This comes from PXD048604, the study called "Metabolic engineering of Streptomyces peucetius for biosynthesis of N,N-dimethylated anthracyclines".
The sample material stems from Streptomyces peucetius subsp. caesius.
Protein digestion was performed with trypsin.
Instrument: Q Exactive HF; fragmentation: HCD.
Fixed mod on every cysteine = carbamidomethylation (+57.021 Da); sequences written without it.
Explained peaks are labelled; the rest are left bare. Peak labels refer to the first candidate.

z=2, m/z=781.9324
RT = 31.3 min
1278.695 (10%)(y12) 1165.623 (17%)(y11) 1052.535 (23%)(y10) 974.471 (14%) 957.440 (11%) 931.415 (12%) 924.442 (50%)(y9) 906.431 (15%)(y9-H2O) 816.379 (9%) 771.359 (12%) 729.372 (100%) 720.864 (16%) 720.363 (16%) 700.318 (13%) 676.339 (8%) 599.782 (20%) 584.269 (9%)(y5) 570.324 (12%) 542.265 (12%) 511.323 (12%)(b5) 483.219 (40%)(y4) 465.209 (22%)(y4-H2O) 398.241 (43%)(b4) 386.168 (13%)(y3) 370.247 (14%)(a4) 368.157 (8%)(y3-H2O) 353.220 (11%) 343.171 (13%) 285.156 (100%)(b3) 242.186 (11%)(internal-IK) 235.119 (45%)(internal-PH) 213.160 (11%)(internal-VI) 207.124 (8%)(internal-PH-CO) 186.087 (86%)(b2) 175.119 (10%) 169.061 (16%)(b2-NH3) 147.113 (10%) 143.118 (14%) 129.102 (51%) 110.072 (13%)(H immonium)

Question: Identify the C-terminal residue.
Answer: Residue: glutamate (E).

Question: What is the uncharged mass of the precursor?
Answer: Computed: 1561.850 Da. Method: (m/z − 1.00728) × 2.

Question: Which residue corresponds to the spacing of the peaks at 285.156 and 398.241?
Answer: The residue matching the gap of 113.085 is leucine or isoleucine (L/I), residue mass 113.084.

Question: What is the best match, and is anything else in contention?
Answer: GQVIIKPGSVTPHTE, 99%